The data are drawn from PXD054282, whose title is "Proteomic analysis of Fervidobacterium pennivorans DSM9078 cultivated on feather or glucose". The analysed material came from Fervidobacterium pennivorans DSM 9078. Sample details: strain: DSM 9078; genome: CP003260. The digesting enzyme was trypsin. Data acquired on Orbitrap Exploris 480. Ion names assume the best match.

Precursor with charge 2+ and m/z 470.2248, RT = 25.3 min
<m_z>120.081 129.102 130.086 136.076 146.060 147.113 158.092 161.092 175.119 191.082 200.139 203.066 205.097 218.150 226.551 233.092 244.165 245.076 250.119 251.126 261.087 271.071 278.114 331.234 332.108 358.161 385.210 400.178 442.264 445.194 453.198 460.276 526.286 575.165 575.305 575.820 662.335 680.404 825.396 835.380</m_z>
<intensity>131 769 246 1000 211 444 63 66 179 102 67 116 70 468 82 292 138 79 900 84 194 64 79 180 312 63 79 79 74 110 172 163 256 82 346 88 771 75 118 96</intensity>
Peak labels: {"129.102": "y1-H2O", "130.086": "y1-NH3", "136.076": "Y immonium", "147.113": "y1", "200.139": "y2-H2O", "203.066": "int(SD)", "218.150": "y2", "245.076": "int(DE)", "250.119": "a2", "261.087": "b2-NH3", "278.114": "b2", "331.234": "y3", "332.108": "int(SDE)", "358.161": "int(DEL)", "442.264": "y4-H2O", "445.194": "int(SDEL)", "460.276": "y4", "575.305": "y5", "662.335": "y6", "825.396": "y7"}
Best match: NYSDELAK
Reliability: almost certain
Theoretical neutral mass: 938.4345 Da
Precursor mass error: +0.6 ppm
Share of listed intensity explained: 73%
Organism: Fervidobacterium pennivorans
Precursor neutral mass: 938.435 Da
Residues the ladder does not order: none